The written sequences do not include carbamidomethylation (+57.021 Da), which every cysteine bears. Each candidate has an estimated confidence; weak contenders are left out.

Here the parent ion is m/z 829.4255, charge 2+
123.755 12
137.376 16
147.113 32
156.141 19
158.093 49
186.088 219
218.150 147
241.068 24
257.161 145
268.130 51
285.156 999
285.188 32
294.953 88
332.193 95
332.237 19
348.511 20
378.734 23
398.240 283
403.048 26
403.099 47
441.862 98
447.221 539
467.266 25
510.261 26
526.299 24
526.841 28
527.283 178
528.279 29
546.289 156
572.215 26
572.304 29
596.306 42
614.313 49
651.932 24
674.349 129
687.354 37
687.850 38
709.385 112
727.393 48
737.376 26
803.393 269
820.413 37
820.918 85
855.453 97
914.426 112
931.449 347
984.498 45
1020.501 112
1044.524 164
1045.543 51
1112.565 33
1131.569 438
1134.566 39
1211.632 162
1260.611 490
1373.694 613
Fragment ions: 147.11 = y1+, 218.15 = y2+, 332.19 = y3+, 447.22 = y4+, 546.29 = y5+, 674.35 = y6+, 803.39 = y7+, 931.45 = y8+, 1044.52 = y9+, 1131.57 = y10+, 1260.61 = y11+, 1373.69 = y12+, 687.35 = y12++, 186.09 = b2+, 285.16 = b3+, 398.24 = b4+, 527.28 = b5+, 614.31 = b6+, 727.39 = b7+, 855.45 = b8+, 984.50 = b9+, 1112.57 = b10+, 1211.63 = b11+, 914.43 = y8-NH3+, 268.13 = b3-NH3+, 510.26 = b5-NH3+, 596.31 = b6-H2O+, 709.39 = b7-H2O+, 158.09 = a2+, 257.16 = a3+, 820.41 = parent-H2O++, 820.92 = parent-NH3++, 687.85 = y12++ M+1
First choice: NAVIESLQEQVN[Deamidated]NAK (0.90) / NAVIESLQEQVNN[Deamidated]AK (0.10)
Localization is not certain.
Mods: deamidation on N12
Formula: C69H116N20O27
Matched intensity: 88%
Backbone bonds with an ion: 13 of 14
Source protein: Probable G-protein coupled receptor 156 (GPR156, Q8NFN8)
Position in protein: 366-380
Order not fixed by the main ion series: N1-A2

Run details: The sample material stems from Homo sapiens. Proteolytic enzyme: trypsin. Fragmentation method: HCD.